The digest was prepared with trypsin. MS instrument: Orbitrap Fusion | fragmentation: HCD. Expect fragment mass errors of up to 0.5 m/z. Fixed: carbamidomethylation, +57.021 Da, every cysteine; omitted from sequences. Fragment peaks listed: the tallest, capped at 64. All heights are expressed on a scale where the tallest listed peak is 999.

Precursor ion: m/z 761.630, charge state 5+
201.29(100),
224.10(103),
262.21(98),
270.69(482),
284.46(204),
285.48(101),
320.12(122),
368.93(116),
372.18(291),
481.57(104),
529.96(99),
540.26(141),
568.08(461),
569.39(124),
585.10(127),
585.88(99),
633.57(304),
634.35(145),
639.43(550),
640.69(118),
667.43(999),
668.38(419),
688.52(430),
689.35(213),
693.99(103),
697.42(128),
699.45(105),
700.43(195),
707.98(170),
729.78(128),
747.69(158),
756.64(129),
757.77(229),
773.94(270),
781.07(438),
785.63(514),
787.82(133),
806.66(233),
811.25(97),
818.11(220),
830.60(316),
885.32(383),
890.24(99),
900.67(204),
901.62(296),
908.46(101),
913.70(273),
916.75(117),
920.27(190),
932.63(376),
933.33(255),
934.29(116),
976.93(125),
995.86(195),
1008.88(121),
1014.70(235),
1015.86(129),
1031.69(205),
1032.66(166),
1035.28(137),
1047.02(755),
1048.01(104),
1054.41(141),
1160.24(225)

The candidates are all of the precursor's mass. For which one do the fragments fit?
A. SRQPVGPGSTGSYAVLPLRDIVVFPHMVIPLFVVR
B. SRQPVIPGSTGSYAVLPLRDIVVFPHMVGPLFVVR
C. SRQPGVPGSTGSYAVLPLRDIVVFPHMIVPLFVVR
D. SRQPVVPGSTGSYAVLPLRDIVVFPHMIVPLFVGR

Select D (SRQPVVPGSTGSYAVLPLRDIVVFPHMIVPLFVGR). Matched ions (b and y): 6 for A, 8 for B, 4 for C and 22 for D.

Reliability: secure, 99%
Peaks accounted for: 688.52 (y6) | 900.67 (y8) | 1031.69 (y9) | 585.10 (y10^2) | 633.57 (y11^2) | 756.64 (y13^2) | 920.27 (y16^2) | 830.60 (y22^3) | 932.63 (y25^3) | 1047.02 (y29^3) | 372.18 (b3) | 667.43 (b6) | 908.46 (b9) | 639.43 (a6) | 668.38 (b6 isotope) | 689.35 (y6 isotope) | 1032.66 (y9 isotope)